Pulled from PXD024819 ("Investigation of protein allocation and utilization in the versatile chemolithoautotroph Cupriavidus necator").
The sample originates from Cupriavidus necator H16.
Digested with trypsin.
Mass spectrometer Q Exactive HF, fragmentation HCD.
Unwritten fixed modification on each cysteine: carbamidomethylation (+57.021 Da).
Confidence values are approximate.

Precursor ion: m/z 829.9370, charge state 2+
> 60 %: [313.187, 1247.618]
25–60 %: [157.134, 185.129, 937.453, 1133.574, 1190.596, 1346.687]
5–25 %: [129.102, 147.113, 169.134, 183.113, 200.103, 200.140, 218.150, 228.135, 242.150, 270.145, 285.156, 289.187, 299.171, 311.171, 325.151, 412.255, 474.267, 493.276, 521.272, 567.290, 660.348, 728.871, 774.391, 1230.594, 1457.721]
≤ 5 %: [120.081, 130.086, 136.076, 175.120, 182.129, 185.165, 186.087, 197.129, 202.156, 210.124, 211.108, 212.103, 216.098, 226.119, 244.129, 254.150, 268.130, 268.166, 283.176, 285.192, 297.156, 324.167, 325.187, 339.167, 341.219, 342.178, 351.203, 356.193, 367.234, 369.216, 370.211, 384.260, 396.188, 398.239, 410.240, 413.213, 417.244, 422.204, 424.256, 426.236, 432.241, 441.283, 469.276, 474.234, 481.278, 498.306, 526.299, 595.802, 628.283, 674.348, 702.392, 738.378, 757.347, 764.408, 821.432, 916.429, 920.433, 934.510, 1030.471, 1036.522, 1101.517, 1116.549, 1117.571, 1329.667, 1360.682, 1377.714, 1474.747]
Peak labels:
mz,ion
147.113,y1
218.150,y2
289.187,y3
417.244,y4
474.267,y5
660.348,y6
774.391,y7
937.453,y8
1036.522,y9
1133.574,y10
567.290,y10++
1190.596,y11
595.802,y11++
1247.618,y12
1346.687,y13
1474.747,y14
185.129,b2
313.187,b3
412.255,b4
469.276,b5
526.299,b6
129.102,y1-H2O
130.086,y1-NH3
200.140,y2-H2O
920.433,y8-NH3
1116.549,y10-NH3
1230.594,y12-NH3
1329.667,y13-NH3
1457.721,y14-NH3
157.134,a2
285.192,a3
384.260,a4
441.283,a5
498.306,a6
169.134,internal-PV-CO
186.087,internal-GQ
197.129,internal-PV
200.103,internal-QA
212.103,internal-GGP
228.135,internal-QV
242.150,internal-IQ
254.150,internal-GPV
285.156,internal-QVG
311.171,internal-VGGP
341.219,internal-IQV
342.178,internal-QVGG
398.239,internal-IQVG
474.234,internal-PVYN
136.076,imm Y
Assignment: AIQVGGPVYNWGQAAK - 99%
Mods: none | Formula: C76H115N21O21 | Mass error: +1.1 ppm | Explained intensity: 80% | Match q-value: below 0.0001 | Protein match: Aldehyde dehydrogenase family protein (H16_A1919, Q0KAF1) | Residues: 101-116 | Organism: Cupriavidus necator | Neutral mass: 1657.859 Da | Residues whose order the peaks leave open: A1-I2